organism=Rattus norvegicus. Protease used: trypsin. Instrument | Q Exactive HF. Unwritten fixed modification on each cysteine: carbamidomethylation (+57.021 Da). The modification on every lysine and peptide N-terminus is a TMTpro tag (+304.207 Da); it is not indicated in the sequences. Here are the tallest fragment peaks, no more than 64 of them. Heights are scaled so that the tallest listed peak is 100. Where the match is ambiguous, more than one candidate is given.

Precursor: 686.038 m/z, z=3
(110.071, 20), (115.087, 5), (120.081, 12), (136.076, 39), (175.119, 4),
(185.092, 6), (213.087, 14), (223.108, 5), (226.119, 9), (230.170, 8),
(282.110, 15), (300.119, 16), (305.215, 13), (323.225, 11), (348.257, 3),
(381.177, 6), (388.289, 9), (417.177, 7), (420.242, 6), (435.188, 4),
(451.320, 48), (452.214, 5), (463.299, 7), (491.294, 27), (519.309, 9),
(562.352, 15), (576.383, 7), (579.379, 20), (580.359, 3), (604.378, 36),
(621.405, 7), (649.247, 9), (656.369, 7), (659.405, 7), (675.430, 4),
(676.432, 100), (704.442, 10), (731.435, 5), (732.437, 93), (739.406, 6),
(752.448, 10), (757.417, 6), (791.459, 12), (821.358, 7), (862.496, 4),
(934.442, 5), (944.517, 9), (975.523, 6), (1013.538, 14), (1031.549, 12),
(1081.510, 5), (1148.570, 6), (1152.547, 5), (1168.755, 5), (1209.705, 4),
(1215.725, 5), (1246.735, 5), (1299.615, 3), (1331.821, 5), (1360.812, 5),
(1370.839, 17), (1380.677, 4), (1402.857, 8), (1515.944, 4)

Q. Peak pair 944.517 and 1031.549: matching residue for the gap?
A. That is a gap of 87.032, so it matches serine (S) (residue mass 87.032).

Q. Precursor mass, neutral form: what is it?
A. 2055.092 Da. Working: subtract the proton mass 1.00728 from the m/z, then multiply by 3.

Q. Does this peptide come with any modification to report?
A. No.

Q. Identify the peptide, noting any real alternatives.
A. WLQPDSYADPQK
Confidence: 0.99

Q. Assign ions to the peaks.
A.
136.076 → Imm-Y
185.092 → int PD-CO
213.087 → int PD
226.119 → int QP
282.110 → int PDS-H2O
300.119 → int PDS
305.215 → whole tag
451.320 → y1
463.299 → a1
491.294 → b1
562.352 → y2-NH3
576.383 → a2
579.379 → y2
604.378 → b2
649.247 → int PDSYAD
659.405 → y3-NH3
676.432 → y3
704.442 → a3
732.437 → b3
791.459 → y4
862.496 → y5
944.517 → b5
1013.538 → b6-H2O
1031.549 → b6
1380.677 → b9

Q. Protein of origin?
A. RCR-type E3 ubiquitin transferase (Mycbp2, A0A8I6A2N3), residues 2371 to 2382 (other genes whose proteins hold it: 1).